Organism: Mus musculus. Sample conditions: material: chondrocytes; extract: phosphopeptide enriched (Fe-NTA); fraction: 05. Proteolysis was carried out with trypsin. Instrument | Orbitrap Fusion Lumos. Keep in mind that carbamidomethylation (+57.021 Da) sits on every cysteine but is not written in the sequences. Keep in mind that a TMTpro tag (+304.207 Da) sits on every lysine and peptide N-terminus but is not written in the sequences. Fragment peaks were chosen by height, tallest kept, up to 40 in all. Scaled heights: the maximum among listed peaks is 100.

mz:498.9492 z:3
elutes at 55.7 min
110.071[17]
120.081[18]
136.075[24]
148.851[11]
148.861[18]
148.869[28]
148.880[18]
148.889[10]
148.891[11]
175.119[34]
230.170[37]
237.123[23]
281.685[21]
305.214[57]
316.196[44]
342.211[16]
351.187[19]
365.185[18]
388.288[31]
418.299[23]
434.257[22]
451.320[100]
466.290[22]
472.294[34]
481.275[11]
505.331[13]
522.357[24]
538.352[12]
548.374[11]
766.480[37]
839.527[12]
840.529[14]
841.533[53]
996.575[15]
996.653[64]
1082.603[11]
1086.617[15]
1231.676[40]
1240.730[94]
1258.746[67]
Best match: TRS(ph)PFAK
P(correct): 0.98
Modified residues: phosphorylation on S3
Precursor error: +0.3 ppm
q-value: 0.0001
From protein: Rab11 family-interacting protein 2 (Rab11fip2, G3XA57)
Identified fragments: {"451.320": "y1", "305.214": "whole tag", "316.196": "b3-H3PO4++", "766.480": "y4", "522.357": "y2", "466.290": "p-H3PO4+++", "281.685": "b2++", "365.185": "b3++", "120.081": "imm F", "505.331": "y2-NH3"}